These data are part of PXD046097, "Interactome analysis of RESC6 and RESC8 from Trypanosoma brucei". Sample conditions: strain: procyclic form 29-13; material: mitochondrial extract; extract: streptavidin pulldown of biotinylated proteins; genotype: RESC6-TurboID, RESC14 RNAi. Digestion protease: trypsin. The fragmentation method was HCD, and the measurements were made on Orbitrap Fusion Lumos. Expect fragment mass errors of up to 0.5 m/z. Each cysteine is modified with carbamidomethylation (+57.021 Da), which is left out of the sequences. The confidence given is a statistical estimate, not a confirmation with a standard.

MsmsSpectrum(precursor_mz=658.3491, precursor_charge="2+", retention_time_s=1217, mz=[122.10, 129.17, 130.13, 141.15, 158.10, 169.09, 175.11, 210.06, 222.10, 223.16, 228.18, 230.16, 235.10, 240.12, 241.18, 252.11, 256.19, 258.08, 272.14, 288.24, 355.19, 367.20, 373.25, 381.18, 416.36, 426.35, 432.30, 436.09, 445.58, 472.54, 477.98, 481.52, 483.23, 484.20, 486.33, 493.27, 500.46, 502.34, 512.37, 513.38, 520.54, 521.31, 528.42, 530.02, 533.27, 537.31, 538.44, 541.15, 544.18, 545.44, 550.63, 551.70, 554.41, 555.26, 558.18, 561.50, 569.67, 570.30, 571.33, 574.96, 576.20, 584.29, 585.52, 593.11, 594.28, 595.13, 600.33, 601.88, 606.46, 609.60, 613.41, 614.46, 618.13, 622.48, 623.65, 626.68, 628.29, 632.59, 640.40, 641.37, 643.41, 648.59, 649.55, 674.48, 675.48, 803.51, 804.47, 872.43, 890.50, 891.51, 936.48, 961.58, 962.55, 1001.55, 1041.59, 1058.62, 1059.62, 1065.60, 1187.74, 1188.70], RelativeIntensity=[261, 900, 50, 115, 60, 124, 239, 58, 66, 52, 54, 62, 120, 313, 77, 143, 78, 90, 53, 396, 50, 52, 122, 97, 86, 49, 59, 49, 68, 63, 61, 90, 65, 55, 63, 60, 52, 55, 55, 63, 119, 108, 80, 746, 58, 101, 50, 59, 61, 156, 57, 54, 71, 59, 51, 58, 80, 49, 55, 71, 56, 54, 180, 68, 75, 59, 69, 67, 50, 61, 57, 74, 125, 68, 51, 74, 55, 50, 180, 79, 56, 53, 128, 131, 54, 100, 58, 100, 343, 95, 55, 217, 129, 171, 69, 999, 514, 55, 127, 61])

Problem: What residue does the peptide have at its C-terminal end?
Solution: Arginine, written R.

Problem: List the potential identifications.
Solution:
1) KEPASEEELKR (0.99)

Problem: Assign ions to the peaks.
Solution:
175.11,y1
230.16,a2
240.12,b2-H2O
258.08,b2
355.19,b3
416.36,y3
426.35,b4
481.52,y8 2+
513.38,b5
528.42,y4-NH3
530.02,y9 2+
545.44,y4
585.52,y10-H2O 2+
649.55,prec-H2O 2+
674.48,y5
675.48,y5 isotope
803.51,y6
804.47,y6 isotope
872.43,a8 or y7-H2O
890.50,y7
891.51,y7 isotope
961.58,y8
962.55,y8 isotope
1041.59,y9-NH3
1058.62,y9
1059.62,y9 isotope
1187.74,y10
1188.70,y10 isotope

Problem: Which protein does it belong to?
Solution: PROP1-like PPR domain-containing protein (TB927.1.2990, Q4GYS4), residues 983 to 993.

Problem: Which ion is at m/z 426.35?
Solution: That peak, m/z 426.35, is b4: the first 4 residues (KEPA), charge 1+.

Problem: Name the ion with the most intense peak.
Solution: That peak, m/z 1058.62, is y9: the last 9 residues (PASEEELKR), charge 1+.

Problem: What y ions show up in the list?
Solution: y1, y3, y4, y5, y6, y7, y8, y9 and y10.